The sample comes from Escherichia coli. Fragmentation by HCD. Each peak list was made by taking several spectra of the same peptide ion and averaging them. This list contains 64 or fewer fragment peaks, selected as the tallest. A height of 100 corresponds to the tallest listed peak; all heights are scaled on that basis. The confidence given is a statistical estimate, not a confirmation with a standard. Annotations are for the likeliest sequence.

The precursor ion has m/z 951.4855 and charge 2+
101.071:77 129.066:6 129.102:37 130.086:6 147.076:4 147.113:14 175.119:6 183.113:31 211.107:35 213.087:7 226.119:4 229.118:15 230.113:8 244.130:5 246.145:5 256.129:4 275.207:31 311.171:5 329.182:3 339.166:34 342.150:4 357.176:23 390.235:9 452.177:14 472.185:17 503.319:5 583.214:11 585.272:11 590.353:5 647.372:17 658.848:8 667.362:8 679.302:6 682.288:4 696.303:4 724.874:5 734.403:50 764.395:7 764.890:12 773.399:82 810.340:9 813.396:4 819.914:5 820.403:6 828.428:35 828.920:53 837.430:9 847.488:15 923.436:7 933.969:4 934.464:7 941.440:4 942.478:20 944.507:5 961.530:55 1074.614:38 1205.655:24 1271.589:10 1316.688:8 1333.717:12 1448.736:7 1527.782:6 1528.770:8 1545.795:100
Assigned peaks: y1 147.11; y2 275.21; y3 390.24; y4 503.32; y5 590.35; y6 647.37; y7 734.40; y8 847.49; y9 961.53; y10 1074.61; y11 1205.66; y12 1333.72; y12++ 667.36; y13 1448.74; y13++ 724.87; y14 1545.80; y14++ 773.40; y15++ 837.43; b2 229.12; b3 357.18; b8 941.44; y1-H2O 129.10; y1-NH3 130.09; y9-NH3 944.51; y12-NH3 1316.69; y12-NH3++ 658.85; y14-H2O 1527.78; y14-NH3 1528.77; y14-H2O++ 764.40; y14-NH3++ 764.89; y15-H2O++ 828.43; y15-NH3++ 828.92; b2-H2O 211.11; b3-H2O 339.17; b6-H2O 679.30; b7-H2O 810.34; b8-H2O 923.44; a3 329.18; parent-H2O++ 942.48; int. PD 213.09; int. QP 226.12; int. DK 244.13; int. PDQM 472.19; int. PDQMI 585.27; immonium Q 101.07
Candidate sequences:
  EVQPDQMINISGSLDKK | confident
Modifications: none | Chemical formula: C80H136N22O29S | Cleavages seen: 15 of 16 | Source protein: Uncharacterized protein YdeI (ydeI, P31130) | Protein's organism: Escherichia coli | Residues the ladder does not order: E1-V2